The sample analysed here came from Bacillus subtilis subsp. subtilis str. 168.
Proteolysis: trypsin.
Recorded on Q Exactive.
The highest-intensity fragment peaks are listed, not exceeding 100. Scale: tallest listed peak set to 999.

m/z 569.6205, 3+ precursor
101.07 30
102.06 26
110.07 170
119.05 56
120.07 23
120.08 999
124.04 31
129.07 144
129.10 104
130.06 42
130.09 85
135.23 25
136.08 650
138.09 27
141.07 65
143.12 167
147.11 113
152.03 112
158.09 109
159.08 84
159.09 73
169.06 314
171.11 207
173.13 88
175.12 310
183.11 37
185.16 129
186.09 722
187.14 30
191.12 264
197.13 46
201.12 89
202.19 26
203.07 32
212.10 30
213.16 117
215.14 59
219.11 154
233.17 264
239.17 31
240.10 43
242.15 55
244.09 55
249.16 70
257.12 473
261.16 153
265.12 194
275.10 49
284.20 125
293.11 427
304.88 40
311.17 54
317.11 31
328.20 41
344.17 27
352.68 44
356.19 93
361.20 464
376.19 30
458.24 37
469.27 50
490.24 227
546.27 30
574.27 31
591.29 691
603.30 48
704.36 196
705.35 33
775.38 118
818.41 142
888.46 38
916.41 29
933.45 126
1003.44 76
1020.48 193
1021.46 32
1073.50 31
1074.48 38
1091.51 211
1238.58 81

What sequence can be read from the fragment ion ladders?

Precursor at m/z 569.6205 and 3+, hence neutral mass 1705.840 Da.

y-ion series, C-terminus onward, starting at 19.018 (water plus a proton):
y1 175.12: +156.10 = R
y2 361.20: +186.08 = W
y3 490.24: +129.04 = E
y4 591.29: +101.05 = T
y5 704.36: +113.07 = L/I
y6 818.41: +114.05 = N
y7 933.45: +115.04 = D
y8 1020.48: +87.03 = S
y9 1091.51: +71.03 = A
y10 1238.58: +147.07 = F
Subtract the last y ion from the whole peptide (MH+): 468.27 = an unread stretch

Reading from the N-terminal end, the b series starts at a proton (1.007):
b2 186.09: +185.08 = a gap, perhaps A + N, or G + Q
b3 257.12: +71.03 = A
b4 356.19: +99.07 = V
b5 469.27: +113.08 = L/I

These singly charged ions give only part of the sequence: (185.08 Da)AVLFASDNLTEWR. L stands for leucine or isoleucine, which have the same mass.

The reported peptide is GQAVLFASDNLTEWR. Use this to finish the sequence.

Gap 185.08 -> GQ (185.080)
The whole peptide comes to 1705.842 Da, against 1705.840 measured.

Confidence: 99%
Peak annotations: 120.08 imm F; 186.09 b2; 591.29 y4; 257.12 b3; 361.20 y2; 169.06 b2-NH3; 175.12 y1; 191.12 internal FA-CO; 233.17 internal LF-CO; 490.24 y3; 1091.51 y9; 171.11 internal AV; 704.36 y5; 1020.48 y8; 143.12 internal AV-CO; 219.11 internal FA; 261.16 internal LF; 818.41 y6; 185.16 internal VL-CO; 933.45 y7; 284.20 internal AVL; 213.16 internal VL; 158.09 a2; 356.19 b4; 159.08 internal AS; 1238.58 y10; 1003.44 y8-NH3; 159.09 imm W; 141.07 internal AS-H2O; 215.14 internal LT; 469.27 b5; 197.13 internal LT-H2O; 240.10 b3-NH3; 328.20 a4; 1074.48 y9-NH3; 203.07 internal SD; 1073.50 y9-H2O; 317.11 internal SDN; 574.27 y4-NH3; 101.07 imm Q; 546.27 y9++; 187.14 internal LT-CO; 916.41 y7-NH3; 344.17 y2-NH3; 102.06 imm E